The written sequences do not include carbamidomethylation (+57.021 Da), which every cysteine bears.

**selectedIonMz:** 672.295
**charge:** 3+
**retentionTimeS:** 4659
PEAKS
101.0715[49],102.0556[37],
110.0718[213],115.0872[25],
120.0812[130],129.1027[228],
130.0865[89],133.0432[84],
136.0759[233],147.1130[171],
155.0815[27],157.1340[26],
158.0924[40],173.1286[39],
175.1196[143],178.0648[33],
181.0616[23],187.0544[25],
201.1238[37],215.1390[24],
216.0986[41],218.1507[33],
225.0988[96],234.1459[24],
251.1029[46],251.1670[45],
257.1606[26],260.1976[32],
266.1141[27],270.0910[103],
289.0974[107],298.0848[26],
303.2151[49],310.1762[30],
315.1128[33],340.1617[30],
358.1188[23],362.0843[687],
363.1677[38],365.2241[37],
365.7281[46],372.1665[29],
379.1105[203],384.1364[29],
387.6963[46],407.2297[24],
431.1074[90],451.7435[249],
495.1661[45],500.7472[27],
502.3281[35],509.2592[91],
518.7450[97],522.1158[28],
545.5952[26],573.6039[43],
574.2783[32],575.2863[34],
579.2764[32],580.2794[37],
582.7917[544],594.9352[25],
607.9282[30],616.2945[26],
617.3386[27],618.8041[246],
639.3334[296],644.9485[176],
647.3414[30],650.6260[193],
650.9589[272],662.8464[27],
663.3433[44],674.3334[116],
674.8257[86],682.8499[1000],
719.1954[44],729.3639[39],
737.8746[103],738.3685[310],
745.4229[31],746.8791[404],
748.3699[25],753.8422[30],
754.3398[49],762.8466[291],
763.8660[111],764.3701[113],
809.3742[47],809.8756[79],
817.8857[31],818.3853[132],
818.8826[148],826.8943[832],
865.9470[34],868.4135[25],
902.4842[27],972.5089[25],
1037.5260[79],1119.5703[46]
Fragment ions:
147.1130,y1 +K
303.2151,y2 +R
617.3386,y5 +ANE
902.4842,y7 +RE
451.7435,y7(2+)
509.2592,y8(2+) +D
582.7917,y9(2+) +F
639.3334,y10(2+) +I
682.8499,y11(2+) +S
746.8791,y12(2+) +Q
826.8943,y13(2+) +C
129.1027,y1-H2O
130.0865,y1-NH3
500.7472,y8-NH3(2+)
574.2783,y9-NH3(2+)
674.3334,y11-NH3(2+)
737.8746,y12-H2O(2+)
738.3685,y12-NH3(2+)
817.8857,y13-H2O(2+)
818.3853,y13-NH3(2+)
133.0432,a1
173.1286,int SI-CO
201.1238,int SI
216.0986,int QS
289.0974,int CQ
101.0715,imm Q
102.0556,imm E
120.0812,imm F
818.8826,y13-NH3(2+) iso1
Leading candidate: CAMCQSIFDREANERK
Match confidence: good, 90%
Modifications: only the fixed ones
Formula: C80H131N27O28S3
Matched intensity: 51%
Protein match: Serine protease inhibitor Kazal-type 5 (SPINK5, Q9NQ38)
Residues: 882-897
Order taken from the database: C1-M3, R10-E11, A12-E14

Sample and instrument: Sample source (organism): Homo sapiens. Sample details: material: stimulated saliva; extract: LysC and trypsin digest; method: nano-LC C18 reversed phase, Q Exactive HF, top12 DDA HCD. Proteolysis was carried out with trypsin. Fragmentation method: HCD.